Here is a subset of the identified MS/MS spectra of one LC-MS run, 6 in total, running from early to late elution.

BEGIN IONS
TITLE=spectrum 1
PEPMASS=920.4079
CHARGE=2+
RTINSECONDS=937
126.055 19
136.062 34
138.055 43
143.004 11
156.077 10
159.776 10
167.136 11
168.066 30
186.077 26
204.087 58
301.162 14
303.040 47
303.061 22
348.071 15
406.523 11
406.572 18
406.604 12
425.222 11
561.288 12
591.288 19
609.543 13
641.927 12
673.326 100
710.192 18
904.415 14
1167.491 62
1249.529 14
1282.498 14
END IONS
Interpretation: GSRASVDSGSSEEQGGSSR
Reliability: 0.90
Runners-up: n/a
Molecular formula: C68H114N26O34 | Theoretical neutral mass: 1838.7991 Da | Mass error: +1.2 ppm | Matched intensity: 35% | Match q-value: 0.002 | From protein: Polymeric immunoglobulin receptor (PIGR, P01833) | Organism: Homo sapiens | Order taken from the database: G1-R3, A4-V6, S8-S10, S11-E13, Q14-R19
Annotation: [(591.29, "y6"), (1167.49, "y12"), (1282.50, "y13"), (301.16, "b3"), (673.33, "b7"), (904.42, "b10"), (1249.53, "b13")]

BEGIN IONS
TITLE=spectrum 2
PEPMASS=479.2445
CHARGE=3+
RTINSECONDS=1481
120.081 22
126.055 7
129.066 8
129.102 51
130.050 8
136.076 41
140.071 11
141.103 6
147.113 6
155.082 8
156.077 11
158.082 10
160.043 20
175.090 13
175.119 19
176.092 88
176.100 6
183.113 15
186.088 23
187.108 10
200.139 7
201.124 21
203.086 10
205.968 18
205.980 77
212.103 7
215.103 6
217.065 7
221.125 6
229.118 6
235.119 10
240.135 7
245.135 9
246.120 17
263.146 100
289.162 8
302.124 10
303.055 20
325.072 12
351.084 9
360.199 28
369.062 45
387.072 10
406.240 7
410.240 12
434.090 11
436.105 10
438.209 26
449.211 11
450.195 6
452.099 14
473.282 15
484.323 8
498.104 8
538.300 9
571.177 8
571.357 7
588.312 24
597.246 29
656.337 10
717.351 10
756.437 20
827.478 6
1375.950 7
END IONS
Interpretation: EVKAQYEDIANR
Reliability: 0.99
Runners-up: n/a
Molecular formula: C61H98N18O22 | Theoretical neutral mass: 1434.7103 Da | Mass error: +0.9 ppm | Matched intensity: 18% | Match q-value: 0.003 | Order taken from the database: E1-V2, K3-Y6
Annotation: [(175.12, "y1"), (289.16, "y2"), (360.20, "y3"), (473.28, "y4"), (588.31, "y5"), (717.35, "y6"), (229.12, "b2"), (410.24, "b4-H2O"), (538.30, "b5-H2O"), (201.12, "a2"), (136.08, "imm(Y)")]

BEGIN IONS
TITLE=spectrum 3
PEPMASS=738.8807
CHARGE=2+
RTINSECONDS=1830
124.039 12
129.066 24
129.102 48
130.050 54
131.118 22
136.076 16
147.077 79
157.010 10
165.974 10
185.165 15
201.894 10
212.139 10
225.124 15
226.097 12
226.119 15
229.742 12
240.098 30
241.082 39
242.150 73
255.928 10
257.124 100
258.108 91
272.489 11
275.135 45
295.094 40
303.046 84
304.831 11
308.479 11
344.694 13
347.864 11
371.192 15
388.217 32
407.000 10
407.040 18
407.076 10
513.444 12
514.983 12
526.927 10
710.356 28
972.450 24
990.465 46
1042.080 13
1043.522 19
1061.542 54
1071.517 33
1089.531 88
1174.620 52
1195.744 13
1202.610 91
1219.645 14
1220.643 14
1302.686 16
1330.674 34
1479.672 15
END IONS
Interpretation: EQFERQTAVLQQ
Reliability: 0.90
Runners-up: n/a
Molecular formula: C63H101N19O22 | Theoretical neutral mass: 1475.7369 Da | Mass error: +6.8 ppm | Matched intensity: 65% | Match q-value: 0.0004 | From protein: Keratin, type I cytoskeletal 20 (KRT20, P35900) | Organism: Homo sapiens | Order taken from the database: E1-Q2, F3-A8
Annotation: [(147.08, "y1"), (275.14, "y2"), (388.22, "y3"), (1219.65, "y10"), (258.11, "b2"), (990.47, "b8"), (1089.53, "b9"), (1202.61, "b10"), (1330.67, "b11"), (129.07, "y1-H2O"), (130.05, "y1-NH3"), (257.12, "y2-H2O"), (371.19, "y3-NH3"), (240.10, "b2-H2O"), (241.08, "b2-NH3"), (972.45, "b8-H2O"), (1071.52, "b9-H2O"), (1061.54, "a9"), (1174.62, "a10"), (1302.69, "a11"), (242.15, "LQ internal"), (1220.64, "y10 iso1")]

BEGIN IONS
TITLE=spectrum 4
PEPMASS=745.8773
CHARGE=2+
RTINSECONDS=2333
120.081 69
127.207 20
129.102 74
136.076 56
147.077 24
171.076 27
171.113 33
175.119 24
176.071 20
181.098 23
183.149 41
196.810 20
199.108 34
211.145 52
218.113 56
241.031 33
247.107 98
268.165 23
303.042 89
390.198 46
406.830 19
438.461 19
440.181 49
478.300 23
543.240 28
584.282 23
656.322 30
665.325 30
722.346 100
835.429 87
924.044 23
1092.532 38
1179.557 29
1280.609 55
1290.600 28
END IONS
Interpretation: IPTSGAEIGGAFGGEK
Reliability: 0.90
Runners-up: n/a
Molecular formula: C65H103N17O23 | Theoretical neutral mass: 1489.7413 Da | Mass error: -0.8 ppm | Matched intensity: 47% | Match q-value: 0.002 | From protein: Alpha-aminoadipic semialdehyde dehydrogenase (ALDH7A1, P49419) | Organism: Homo sapiens | Order taken from the database: I1-P2, G5-E7, G10-F12, G13-K16
Annotation: [(390.20, "y4"), (665.33, "y7"), (722.35, "y8"), (835.43, "y9"), (1092.53, "y12"), (1179.56, "y13"), (1280.61, "y14"), (211.15, "b2"), (656.32, "b7"), (129.10, "y1-H2O"), (183.15, "a2"), (543.24, "PTSGAE internal"), (120.08, "imm(F)")]

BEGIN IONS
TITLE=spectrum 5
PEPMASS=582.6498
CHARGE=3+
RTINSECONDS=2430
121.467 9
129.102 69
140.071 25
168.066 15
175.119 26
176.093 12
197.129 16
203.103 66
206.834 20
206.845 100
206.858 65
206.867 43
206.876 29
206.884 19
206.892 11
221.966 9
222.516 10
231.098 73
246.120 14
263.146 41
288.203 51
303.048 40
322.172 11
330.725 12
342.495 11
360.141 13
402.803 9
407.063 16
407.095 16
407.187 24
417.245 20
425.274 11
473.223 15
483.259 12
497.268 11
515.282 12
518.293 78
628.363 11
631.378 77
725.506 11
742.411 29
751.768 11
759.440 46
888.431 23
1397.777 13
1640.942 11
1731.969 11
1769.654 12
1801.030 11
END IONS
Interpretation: TEELKGTEVQLTELR
Reliability: 0.99
Runners-up: n/a
Molecular formula: C74H128N20O28 | Theoretical neutral mass: 1744.9207 Da | Mass error: +3.9 ppm | Matched intensity: 40% | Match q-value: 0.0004 | From protein: Keratin, type I cytoskeletal 20 (KRT20, P35900) | Organism: Homo sapiens | Order taken from the database: T1-E2, K5-E8
Annotation: [(175.12, "y1"), (288.20, "y2"), (417.25, "y3"), (518.29, "y4"), (631.38, "y5"), (759.44, "y6"), (231.10, "b2"), (360.14, "b3"), (473.22, "b4"), (888.43, "b8"), (742.41, "y6-NH3"), (203.10, "a2")]

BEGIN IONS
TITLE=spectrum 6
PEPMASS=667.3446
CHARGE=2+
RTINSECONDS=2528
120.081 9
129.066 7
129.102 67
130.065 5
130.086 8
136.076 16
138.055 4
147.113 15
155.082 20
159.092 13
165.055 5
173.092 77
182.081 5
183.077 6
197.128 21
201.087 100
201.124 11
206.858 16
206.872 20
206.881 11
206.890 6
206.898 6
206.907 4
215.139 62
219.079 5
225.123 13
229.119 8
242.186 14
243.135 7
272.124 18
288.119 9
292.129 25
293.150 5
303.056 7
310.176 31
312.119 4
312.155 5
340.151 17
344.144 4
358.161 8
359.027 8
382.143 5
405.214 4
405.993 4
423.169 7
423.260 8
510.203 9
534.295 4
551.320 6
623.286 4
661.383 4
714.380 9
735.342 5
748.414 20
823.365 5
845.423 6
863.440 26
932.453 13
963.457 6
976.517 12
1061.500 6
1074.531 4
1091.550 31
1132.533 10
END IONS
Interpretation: EIDLDSMRNLK
Reliability: 0.99
Runners-up: n/a
Molecular formula: C55H96N16O20S | Theoretical neutral mass: 1332.6708 Da | Mass error: +2.9 ppm | Matched intensity: 35% | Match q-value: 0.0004 | From protein: Keratin, type I cytoskeletal 18 (KRT18, P05783) | Organism: Homo sapiens | Order taken from the database: E1-I2, M7-L10
Annotation: [(147.11, "y1"), (661.38, "y5"), (748.41, "y6"), (863.44, "y7"), (976.52, "y8"), (1091.55, "y9"), (243.14, "b2"), (358.16, "b3"), (129.10, "y1-H2O"), (130.09, "y1-NH3"), (242.19, "y2-H2O"), (845.42, "y7-H2O"), (1074.53, "y9-NH3"), (225.12, "b2-H2O"), (340.15, "b3-H2O"), (215.14, "a2"), (344.14, "DLD internal")]

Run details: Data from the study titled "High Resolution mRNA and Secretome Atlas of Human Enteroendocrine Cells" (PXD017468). The sample material stems from Homo sapiens. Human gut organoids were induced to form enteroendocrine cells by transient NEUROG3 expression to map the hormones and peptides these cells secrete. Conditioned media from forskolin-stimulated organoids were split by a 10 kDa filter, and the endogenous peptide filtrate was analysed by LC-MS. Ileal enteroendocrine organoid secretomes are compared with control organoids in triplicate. The sample: material: organoid conditioned medium; treatment: forskolin; dose: 10 µM; time: 24 h secretion after 5 days differentiation; extract: 10 kDa filtrate, endogenous peptides. Proteolytic enzyme: trypsin. MS instrument: Q Exactive HF | fragmentation: HCD.